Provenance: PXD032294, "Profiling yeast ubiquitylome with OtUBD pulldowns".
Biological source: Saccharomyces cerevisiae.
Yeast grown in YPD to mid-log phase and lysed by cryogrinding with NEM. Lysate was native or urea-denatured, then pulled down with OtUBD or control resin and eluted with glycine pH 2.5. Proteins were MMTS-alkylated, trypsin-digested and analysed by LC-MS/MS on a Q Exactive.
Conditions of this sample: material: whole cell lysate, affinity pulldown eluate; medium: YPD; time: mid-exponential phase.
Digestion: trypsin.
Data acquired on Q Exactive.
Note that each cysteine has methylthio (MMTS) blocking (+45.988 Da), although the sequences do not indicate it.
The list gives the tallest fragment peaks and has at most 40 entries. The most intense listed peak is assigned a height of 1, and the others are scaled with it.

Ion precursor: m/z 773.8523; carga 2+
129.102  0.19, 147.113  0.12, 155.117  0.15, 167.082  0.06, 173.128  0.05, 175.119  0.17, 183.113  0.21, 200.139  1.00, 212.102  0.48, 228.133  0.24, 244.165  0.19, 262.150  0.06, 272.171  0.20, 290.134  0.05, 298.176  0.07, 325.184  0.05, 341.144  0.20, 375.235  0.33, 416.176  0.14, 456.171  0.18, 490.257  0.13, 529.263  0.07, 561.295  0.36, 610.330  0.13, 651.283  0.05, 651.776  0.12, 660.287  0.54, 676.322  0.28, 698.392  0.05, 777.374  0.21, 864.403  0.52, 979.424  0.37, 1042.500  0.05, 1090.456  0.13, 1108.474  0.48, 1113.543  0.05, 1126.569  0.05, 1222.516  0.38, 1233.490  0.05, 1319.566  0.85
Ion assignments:
y1	175.119
y2	262.150
y3	375.235
y4	490.257
y5	561.295
y6	676.322
y7	777.374
y8	864.403
y9	979.424
y10	1108.474
y11	1222.516
y12	1319.566
y12^2+	660.287
b2	228.133
b3	325.184
y10-H2O	1090.456
y12-H2O^2+	651.283
y12-NH3^2+	651.776
a2	200.139
int(PN)	212.102
int(PNE)	341.144
int(PNED)	456.171
Call: NLPNEDSTDADLSR
Chance of being right: 99%
Precursor error: -0.4 ppm; Bond coverage: 12 of 13; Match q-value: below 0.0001; Protein match: Postreplication repair E3 ubiquitin-protein ligase RAD18 (RAD18, P10862); Location: 458-471; Observed mass: 1545.690 Da